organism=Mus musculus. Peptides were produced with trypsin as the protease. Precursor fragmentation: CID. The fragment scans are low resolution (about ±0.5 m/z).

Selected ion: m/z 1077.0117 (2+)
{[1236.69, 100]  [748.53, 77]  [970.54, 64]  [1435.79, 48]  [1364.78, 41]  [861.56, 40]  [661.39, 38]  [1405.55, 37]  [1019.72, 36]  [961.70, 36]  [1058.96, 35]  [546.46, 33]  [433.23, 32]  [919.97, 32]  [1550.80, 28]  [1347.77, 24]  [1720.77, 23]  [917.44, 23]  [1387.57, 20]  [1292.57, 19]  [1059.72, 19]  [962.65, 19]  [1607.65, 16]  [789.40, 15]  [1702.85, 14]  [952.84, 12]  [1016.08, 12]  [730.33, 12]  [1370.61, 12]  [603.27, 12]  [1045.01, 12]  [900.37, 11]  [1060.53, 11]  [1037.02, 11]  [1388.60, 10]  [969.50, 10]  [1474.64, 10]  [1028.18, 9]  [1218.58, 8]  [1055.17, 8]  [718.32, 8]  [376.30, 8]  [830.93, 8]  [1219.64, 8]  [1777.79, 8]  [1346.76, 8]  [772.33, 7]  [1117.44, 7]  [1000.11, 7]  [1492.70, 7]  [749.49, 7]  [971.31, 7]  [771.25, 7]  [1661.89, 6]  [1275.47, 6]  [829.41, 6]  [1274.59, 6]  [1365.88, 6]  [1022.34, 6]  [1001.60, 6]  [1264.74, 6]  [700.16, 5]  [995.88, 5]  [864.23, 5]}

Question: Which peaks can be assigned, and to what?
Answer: 376.30 [y(1)+]; 433.23 [y(2)+]; 546.46 [y(3)+]; 661.39 [y(4)+]; 748.53 [y(5)+]; 861.56 [y(6)+]; 962.65 [y(7)+]; 1019.72 [y(8)+]; 1236.69 [y(10)+]; 1364.78 [y(11)+]; 1435.79 [y(12)+]; 1550.80 [y(13)+]; 919.97 [y(15)++]; 970.54 [y(16)++]; 603.27 [b(5)+]; 718.32 [b(6)+]; 789.40 [b(7)+]; 917.44 [b(8)+]; 1292.57 [b(12)+]; 1405.55 [b(13)+]; 1492.70 [b(14)+]; 1607.65 [b(15)+]; 1720.77 [b(16)+]; 1777.79 [b(17)+]; 1001.60 [y(8)-H2O+]; 1346.76 [y(11)-H2O+]; 1347.77 [y(11)-NH3+]; 1661.89 [y(14)-NH3+]; 830.93 [y(14)-H2O++]; 961.70 [y(16)-H2O++]; 771.25 [b(7)-H2O+]; 772.33 [b(7)-NH3+]; 900.37 [b(8)-NH3+]; 1117.44 [b(10)-NH3+]; 1274.59 [b(12)-H2O+]; 1275.47 [b(12)-NH3+]; 1387.57 [b(13)-H2O+]; 1474.64 [b(14)-H2O+]; 1702.85 [b(16)-H2O+]; 749.49 [y(5)+ isotope]; 1365.88 [y(11)+ isotope]

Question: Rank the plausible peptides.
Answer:
#1 NVTC[+57.0215]QDAQC[+57.0215]GGTLSDLGK[+229.1629]: 99%

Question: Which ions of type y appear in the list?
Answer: y1, y2, y3, y4, y5, y6, y7, y8, y10, y11, y12, y13, y15 and y16.